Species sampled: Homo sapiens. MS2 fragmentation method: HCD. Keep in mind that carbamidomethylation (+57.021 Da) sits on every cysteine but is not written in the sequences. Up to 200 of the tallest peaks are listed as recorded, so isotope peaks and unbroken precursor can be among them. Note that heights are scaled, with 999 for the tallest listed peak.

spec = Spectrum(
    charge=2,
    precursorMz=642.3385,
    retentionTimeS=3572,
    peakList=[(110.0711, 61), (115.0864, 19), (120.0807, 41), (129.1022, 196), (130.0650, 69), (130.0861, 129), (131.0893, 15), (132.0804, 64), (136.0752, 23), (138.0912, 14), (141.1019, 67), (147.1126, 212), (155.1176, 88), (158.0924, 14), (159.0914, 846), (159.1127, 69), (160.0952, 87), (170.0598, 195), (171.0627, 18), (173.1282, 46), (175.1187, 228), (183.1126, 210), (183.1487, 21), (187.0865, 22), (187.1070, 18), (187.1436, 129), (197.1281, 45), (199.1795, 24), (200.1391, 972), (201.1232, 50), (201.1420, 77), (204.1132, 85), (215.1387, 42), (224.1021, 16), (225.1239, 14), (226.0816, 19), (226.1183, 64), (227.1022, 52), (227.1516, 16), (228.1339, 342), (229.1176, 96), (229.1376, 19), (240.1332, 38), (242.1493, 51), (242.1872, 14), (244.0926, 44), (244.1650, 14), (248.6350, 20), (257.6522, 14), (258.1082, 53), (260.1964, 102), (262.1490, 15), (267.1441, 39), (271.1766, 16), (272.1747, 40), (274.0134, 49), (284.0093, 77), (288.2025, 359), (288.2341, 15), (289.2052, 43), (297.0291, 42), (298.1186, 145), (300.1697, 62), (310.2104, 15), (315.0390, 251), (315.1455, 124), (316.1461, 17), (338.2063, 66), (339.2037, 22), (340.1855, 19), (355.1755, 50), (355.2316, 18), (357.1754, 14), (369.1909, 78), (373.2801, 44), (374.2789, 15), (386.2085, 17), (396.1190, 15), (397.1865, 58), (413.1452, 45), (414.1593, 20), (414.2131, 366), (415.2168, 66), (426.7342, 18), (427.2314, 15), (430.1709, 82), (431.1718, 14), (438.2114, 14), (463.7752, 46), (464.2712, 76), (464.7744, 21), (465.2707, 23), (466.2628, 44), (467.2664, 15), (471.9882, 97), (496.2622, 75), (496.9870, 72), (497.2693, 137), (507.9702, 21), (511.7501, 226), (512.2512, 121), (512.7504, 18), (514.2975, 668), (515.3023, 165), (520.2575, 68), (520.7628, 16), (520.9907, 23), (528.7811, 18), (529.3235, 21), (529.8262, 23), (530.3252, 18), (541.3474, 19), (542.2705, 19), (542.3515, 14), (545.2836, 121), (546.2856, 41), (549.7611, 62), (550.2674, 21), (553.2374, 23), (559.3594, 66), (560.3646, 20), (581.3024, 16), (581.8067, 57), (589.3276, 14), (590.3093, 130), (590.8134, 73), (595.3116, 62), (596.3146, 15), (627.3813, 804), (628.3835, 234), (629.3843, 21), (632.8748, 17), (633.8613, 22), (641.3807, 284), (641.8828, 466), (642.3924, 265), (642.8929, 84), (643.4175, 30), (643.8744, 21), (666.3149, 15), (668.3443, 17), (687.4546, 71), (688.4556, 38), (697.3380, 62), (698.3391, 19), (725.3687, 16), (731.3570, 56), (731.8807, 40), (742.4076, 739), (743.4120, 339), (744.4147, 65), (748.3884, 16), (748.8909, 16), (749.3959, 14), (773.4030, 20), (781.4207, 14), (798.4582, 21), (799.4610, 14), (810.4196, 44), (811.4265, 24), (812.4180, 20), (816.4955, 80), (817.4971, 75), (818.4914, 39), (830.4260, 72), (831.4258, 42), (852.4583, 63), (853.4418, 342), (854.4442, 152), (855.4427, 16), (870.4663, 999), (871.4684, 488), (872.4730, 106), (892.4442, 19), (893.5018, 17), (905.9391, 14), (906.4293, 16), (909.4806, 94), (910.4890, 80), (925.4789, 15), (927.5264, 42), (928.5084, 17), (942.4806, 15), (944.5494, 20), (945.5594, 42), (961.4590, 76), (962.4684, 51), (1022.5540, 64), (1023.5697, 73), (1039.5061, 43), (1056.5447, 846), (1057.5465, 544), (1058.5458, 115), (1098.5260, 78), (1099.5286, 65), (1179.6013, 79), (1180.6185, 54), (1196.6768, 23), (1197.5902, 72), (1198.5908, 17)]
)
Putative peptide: NLWQDLPEIR
Confidence: 99%
PTMs: none
Matched intensity: 57%
Organism: Homo sapiens
Labelled peaks: 158.0924 = y1-NH3; 159.0914 = imm. W; 160.0952 = imm. W M+1; 175.1187 = y1; 200.1391 = a2; 201.1232 = int DL-CO; 201.1420 = a2 M+1; 227.1022 = int PE; 228.1339 = b2; 229.1176 = int DL; 229.1376 = b2 M+1; 244.0926 = int QD; 271.1766 = y2-NH3; 272.1747 = int LW-CO; 288.2025 = y2; 289.2052 = y2 M+1; 300.1697 = int LW; 315.1455 = int WQ; 316.1461 = int WQ M+1; 340.1855 = int LPE; 357.1754 = int QDL; 397.1865 = b3-NH3; 414.2131 = b3; 415.2168 = b3 M+1; 426.7342 = y7-H2O++; 430.1709 = int WQD; 431.1718 = int WQD M+1; 497.2693 = y4-NH3; 514.2975 = y4; 515.3023 = y4 M+1; 520.2575 = y8-NH3++; 520.7628 = y8-NH3++ M+1; 528.7811 = y8++; 542.2705 = b4; 627.3813 = y5; 628.3835 = y5 M+1; 629.3843 = y5 M+2; 742.4076 = y6; 743.4120 = y6 M+1; 744.4147 = y6 M+2; 852.4583 = y7-H2O; 853.4418 = y7-NH3; 854.4442 = y7-NH3 M+1; 855.4427 = y7-NH3 M+2; 870.4663 = y7; 871.4684 = y7 M+1; 872.4730 = y7 M+2; 1056.5447 = y8; 1057.5465 = y8 M+1; 1058.5458 = y8 M+2